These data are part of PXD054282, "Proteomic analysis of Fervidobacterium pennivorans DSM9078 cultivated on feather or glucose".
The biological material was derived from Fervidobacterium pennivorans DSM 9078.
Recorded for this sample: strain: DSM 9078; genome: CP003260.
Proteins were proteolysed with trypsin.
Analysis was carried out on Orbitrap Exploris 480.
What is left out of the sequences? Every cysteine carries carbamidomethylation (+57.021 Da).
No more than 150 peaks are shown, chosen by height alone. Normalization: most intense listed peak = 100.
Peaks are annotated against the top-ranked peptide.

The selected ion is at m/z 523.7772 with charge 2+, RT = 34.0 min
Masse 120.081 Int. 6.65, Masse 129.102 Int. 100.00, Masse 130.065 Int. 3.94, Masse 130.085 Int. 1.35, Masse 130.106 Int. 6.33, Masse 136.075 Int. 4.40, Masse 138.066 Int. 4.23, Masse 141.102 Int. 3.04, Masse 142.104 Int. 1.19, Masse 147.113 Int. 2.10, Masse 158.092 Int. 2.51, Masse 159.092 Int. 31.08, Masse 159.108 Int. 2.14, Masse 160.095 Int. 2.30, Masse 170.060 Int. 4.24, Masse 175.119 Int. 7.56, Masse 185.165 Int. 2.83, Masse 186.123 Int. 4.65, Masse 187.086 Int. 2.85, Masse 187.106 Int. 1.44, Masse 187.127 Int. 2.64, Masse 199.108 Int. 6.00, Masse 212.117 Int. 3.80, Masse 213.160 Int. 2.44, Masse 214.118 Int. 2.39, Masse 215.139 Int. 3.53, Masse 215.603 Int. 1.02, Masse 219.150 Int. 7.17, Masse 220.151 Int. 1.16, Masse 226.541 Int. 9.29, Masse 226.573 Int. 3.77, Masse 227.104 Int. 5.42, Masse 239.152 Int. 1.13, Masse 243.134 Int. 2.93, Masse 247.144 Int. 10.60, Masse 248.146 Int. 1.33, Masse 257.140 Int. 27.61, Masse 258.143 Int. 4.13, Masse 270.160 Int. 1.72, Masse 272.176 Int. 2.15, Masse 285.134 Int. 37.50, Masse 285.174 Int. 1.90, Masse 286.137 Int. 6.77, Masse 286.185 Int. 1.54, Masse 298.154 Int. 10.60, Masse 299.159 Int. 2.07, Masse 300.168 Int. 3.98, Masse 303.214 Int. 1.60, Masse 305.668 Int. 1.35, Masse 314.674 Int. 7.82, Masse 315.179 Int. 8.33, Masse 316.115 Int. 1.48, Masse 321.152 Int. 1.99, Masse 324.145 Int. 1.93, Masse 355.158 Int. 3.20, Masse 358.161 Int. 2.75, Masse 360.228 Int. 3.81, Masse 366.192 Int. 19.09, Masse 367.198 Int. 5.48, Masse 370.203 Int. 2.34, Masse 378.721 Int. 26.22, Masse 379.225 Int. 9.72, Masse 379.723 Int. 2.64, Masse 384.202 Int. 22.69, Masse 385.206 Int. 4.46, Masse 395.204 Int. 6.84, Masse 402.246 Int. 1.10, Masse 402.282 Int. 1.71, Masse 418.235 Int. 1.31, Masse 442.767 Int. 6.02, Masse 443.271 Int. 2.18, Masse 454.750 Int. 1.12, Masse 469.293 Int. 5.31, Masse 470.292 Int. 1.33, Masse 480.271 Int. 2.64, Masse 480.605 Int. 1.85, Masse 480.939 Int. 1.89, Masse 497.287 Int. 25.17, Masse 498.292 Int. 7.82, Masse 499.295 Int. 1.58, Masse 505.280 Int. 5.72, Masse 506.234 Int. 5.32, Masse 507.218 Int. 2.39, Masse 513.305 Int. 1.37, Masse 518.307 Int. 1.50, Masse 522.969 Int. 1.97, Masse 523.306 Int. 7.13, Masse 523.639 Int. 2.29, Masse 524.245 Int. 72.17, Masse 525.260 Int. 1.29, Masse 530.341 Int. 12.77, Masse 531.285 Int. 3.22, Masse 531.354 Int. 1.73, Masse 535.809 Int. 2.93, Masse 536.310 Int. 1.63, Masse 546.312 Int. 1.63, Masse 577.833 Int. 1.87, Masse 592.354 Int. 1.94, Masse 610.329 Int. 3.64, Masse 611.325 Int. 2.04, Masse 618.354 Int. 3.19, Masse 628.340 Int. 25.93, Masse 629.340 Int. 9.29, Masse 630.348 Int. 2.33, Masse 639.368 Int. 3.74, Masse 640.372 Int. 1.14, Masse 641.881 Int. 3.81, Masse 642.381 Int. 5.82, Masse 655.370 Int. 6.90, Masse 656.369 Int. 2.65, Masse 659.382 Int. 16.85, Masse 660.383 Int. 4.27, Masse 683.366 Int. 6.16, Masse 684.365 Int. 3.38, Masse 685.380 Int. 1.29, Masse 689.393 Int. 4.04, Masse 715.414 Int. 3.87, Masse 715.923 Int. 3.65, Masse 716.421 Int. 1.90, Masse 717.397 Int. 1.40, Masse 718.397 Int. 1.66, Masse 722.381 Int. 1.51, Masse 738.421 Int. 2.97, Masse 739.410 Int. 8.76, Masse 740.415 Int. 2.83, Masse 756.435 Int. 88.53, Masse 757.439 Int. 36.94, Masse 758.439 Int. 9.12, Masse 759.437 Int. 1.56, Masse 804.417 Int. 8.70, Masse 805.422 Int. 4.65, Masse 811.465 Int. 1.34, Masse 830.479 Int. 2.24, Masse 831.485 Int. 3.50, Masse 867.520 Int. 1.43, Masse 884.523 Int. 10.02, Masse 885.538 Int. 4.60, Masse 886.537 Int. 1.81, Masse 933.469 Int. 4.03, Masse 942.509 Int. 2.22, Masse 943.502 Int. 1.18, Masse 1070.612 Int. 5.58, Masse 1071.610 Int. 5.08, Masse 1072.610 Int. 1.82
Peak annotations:
y4: 418.235
y5 +S: 505.280
y6 +L: 618.354
y7 +A: 689.393
y8 +D: 804.417
y9 +E: 933.469
b2 +IE: 243.134
b3 +D: 358.161
a2: 215.139
y8 13C: 805.422
Leading candidate: IEDALSATRA
Confidence: fair, 80%